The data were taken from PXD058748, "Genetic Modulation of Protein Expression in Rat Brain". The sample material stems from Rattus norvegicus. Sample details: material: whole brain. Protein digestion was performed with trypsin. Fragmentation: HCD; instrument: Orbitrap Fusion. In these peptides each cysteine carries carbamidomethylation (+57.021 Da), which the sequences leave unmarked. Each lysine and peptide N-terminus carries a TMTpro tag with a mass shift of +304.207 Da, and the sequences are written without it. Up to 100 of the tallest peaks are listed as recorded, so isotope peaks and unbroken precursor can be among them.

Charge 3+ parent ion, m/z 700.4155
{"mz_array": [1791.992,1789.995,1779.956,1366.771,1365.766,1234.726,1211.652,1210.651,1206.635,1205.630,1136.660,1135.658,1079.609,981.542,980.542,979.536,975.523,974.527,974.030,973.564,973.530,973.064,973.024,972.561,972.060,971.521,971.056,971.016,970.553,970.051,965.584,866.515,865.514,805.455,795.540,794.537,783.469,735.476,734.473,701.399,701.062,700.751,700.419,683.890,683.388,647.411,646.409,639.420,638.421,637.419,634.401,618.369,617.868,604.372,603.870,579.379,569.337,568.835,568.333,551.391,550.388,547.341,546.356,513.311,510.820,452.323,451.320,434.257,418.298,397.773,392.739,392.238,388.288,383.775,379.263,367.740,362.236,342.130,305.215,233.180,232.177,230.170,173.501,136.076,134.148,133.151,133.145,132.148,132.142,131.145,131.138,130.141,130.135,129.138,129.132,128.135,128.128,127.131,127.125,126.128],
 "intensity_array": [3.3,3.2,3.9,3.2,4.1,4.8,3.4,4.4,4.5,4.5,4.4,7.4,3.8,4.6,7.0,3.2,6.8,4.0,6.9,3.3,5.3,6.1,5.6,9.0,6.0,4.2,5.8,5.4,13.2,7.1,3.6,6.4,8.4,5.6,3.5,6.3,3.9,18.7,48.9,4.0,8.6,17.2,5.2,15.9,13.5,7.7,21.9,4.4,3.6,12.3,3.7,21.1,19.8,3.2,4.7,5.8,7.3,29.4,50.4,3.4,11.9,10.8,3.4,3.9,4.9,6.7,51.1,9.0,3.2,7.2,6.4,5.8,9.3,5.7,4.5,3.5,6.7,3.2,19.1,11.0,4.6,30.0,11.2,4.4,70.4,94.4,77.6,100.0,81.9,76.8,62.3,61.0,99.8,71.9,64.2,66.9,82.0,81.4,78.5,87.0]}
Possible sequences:
  GKPEDVMPSVK (confidence 99%)
Elemental formula: C75[13C]21H162N16[15N]6O26S; Mass error: -1.5 ppm; Explained intensity: 83%; Bond coverage: 9 of 10; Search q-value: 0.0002; Source protein: Ubiquitin domain-containing protein UBFD1 (Ubfd1, A6I8V8); Protein positions: 256-266; Organism: Rattus norvegicus
Peak labels: 126.128 is reporter ion; 127.125 is reporter ion; 127.131 is reporter ion; 128.128 is reporter ion; 128.135 is reporter ion; 129.132 is reporter ion; 129.138 is reporter ion; 130.135 is reporter ion; 130.141 is reporter ion; 131.138 is reporter ion; 131.145 is reporter ion; 132.142 is reporter ion; 132.148 is reporter ion; 133.145 is reporter ion; 133.151 is reporter ion; 134.148 is reporter ion; 305.215 is intact tag; 342.130 is internal PED; 362.236 is b1; 367.740 is y4^2+; 397.773 is b2^2+; 451.320 is y1; 452.323 is y1 iso1; 510.820 is b4^2+; 550.388 is y2; 551.391 is y2 iso1; 568.333 is b5^2+; 568.835 is b5^2+ iso1; 569.337 is b5^2+ iso2; 617.868 is b6^2+; 618.369 is b6^2+ iso1; 637.419 is y3; 638.421 is y3 iso1; 683.388 is b7^2+; 683.890 is b7^2+ iso1; 700.419 is precursor^3+; 734.473 is y4; 735.476 is y4 iso1; 794.537 is b2; 795.540 is b2 iso1; 865.514 is y5; 866.515 is y5 iso1; 1079.609 is y7; 1135.658 is b5; 1136.660 is b5 iso1; 1234.726 is b6; 1365.766 is b7; 1366.771 is b7 iso1